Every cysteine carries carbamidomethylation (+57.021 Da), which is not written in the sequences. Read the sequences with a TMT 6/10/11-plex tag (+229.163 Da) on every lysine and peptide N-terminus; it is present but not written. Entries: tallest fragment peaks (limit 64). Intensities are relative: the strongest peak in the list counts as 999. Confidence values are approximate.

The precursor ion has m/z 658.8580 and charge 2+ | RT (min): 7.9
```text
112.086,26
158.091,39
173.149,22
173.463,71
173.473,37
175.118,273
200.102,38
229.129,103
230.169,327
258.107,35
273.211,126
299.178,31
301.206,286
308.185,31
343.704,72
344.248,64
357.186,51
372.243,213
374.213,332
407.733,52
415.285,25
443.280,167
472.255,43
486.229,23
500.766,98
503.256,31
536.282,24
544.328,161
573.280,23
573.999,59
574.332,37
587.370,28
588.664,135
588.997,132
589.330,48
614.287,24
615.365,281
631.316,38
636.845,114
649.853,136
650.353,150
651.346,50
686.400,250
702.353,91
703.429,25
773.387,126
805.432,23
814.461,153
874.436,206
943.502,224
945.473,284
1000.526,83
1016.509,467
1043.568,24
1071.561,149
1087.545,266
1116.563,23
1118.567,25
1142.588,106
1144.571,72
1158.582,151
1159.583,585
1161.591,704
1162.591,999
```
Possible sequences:
1. AAATAAQEGAAR [almost certain]
Molecular formula: C51[13C]4H94N17[15N]O19 | Calculated monoisotopic mass: 1315.7047 Da | Share of listed intensity explained: 57% | Backbone bonds with an ion: 11 of 11 | Source protein: Dihydroxyacetone kinase-like protein (CTHT_0061350, G0SFA4) | Protein positions: 537-548 | Protein's organism: Chaetomium thermophilum | Measured neutral mass: 1315.701 Da
Peak labels: [(112.086, "imm R-NH3"), (158.091, "y1-NH3"), (175.118, "y1"), (200.102, "int. AQ"), (229.129, "y2-NH3"), (230.169, "intact tag"), (258.107, "int. QE"), (273.211, "a1"), (301.206, "b1"), (344.248, "a2"), (357.186, "y4-NH3"), (372.243, "b2"), (374.213, "y4"), (415.285, "a3"), (443.280, "b3"), (486.229, "y5-NH3"), (503.256, "y5"), (544.328, "b4"), (587.370, "a5"), (614.287, "y6-NH3"), (615.365, "b5"), (631.316, "y6"), (649.853, "p-H2O²⁺"), (650.353, "p-H2O²⁺ 13C"), (686.400, "b6"), (702.353, "y7"), (773.387, "y8"), (814.461, "b7"), (874.436, "y9"), (943.502, "b8"), (945.473, "y10"), (1000.526, "b9"), (1016.509, "y11"), (1043.568, "a10"), (1071.561, "b10"), (1142.588, "b11")]

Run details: This one is from Thermochaetoides thermophila. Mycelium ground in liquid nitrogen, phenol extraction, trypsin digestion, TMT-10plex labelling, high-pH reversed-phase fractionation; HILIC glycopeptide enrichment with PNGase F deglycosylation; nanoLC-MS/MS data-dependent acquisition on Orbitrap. Sample conditions: strain: CGMCC 3.17990; material: mycelium; medium: CCM medium; time: 3 days growth; temperature: 30, 50 and 55 °C mixed in one TMT set; fraction: 10. Proteins were cut into peptides with trypsin. Instrument used: Q Exactive Plus. Fragmentation used: HCD.